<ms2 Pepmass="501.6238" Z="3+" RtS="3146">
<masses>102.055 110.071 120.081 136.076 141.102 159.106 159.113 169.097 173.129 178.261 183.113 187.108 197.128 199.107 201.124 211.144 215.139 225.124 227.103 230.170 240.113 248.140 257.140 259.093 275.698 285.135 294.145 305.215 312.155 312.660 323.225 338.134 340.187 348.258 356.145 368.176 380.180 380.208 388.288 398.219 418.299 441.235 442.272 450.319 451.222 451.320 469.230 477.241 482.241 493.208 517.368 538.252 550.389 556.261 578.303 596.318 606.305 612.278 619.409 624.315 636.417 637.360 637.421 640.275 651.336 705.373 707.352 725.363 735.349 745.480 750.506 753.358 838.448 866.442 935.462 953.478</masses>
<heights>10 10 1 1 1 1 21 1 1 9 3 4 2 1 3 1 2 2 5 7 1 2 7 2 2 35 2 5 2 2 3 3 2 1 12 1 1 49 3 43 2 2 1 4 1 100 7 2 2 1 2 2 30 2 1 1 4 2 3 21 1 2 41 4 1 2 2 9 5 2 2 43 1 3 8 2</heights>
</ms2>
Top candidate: HFLPEEISVK[+304.2071]
Confidence: almost certain, 99%
Intensity explained: 87%
Cleavages seen: 8 of 9
Protein: Heat shock protein beta-6 (Hspb6, Q5EBG6)
Observed mass: 1501.850 Da
Residues whose order the peaks leave open: H1-F2
Fragment matches:
- y1 +K[+304.2071], 451.320
- y2 +V, 550.389
- y2^2+, 275.698
- y3 +S, 637.421
- y4 +I, 750.506
- b2 +HF, 285.135
- b3 +L, 398.219
- b4^2+ +P, 248.140
- b5 +E, 624.315
- b5^2+, 312.660
- b6 +E, 753.358
- b7 +I, 866.442
- b8 +S, 953.478
- b8^2+, 477.241
- y3-18, 619.409
- b3-18, 380.208
- b5-18, 606.305
- b6-18, 735.349
- b6-18^2+, 368.176
- b8-18, 935.462
- a2, 257.140
- a5, 596.318
- a6, 725.363
- a7, 838.448
- int(SV-28), 159.113
- int(SV-18), 169.097
- int(IS-28), 173.129
- int(IS-18), 183.113
- int(SV), 187.108
- int(PE-28), 199.107
- int(IS), 201.124
- int(LP), 211.144
- int(PE), 227.103
- int(EE), 259.093
- int(PEE-18), 338.134
- int(LPE), 340.187
- int(PEE), 356.145
- int(LPEE), 469.230
- int(PEEIS), 556.261
- immonium E, 102.055
- immonium H, 110.071
- immonium F, 120.081
- whole tag, 305.215

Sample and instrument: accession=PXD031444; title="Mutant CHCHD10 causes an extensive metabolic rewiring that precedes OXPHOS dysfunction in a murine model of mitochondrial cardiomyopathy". Biological source: Mus musculus. The sample: material: heart. The peptides result from digestion with trypsin. Peptides were fragmented with HCD and the spectra were recorded on Orbitrap Fusion Lumos.